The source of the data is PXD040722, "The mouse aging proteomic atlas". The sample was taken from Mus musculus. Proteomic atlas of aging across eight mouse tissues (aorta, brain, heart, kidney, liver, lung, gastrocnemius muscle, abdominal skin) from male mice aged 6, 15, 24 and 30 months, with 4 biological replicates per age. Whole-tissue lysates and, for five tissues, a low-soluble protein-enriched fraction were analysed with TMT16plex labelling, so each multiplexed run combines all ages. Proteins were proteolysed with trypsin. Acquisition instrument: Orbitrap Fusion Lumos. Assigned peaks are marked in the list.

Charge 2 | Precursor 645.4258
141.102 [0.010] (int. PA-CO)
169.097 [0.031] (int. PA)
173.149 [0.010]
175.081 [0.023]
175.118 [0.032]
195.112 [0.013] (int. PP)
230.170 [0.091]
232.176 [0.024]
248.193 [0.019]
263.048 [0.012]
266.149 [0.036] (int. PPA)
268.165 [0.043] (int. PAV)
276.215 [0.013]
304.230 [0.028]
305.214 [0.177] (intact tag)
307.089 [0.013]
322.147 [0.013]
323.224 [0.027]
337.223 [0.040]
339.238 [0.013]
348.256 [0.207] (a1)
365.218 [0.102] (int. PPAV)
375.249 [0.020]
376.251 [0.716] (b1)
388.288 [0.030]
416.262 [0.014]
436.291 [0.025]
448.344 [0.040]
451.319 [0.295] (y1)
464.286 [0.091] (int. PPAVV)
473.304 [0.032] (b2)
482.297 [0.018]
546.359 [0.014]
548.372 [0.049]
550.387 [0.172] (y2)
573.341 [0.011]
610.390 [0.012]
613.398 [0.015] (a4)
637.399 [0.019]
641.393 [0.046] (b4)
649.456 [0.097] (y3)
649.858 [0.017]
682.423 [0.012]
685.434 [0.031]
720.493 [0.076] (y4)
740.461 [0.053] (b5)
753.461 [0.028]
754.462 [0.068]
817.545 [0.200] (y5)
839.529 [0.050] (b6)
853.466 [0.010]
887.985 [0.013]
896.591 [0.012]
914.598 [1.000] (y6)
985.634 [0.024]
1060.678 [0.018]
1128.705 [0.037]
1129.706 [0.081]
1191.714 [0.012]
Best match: [+304.2071]-APPAVVK[+304.2071] (confidence 0.99)
PTMs: a TMTpro tag on the N-terminus and a TMTpro tag on K7
Molecular formula: C48[13C]14H106N10[15N]4O14
Monoisotopic mass: 1288.8364 Da
Error: +0.5 ppm
Explained intensity: 78%
Taxon: Mus musculus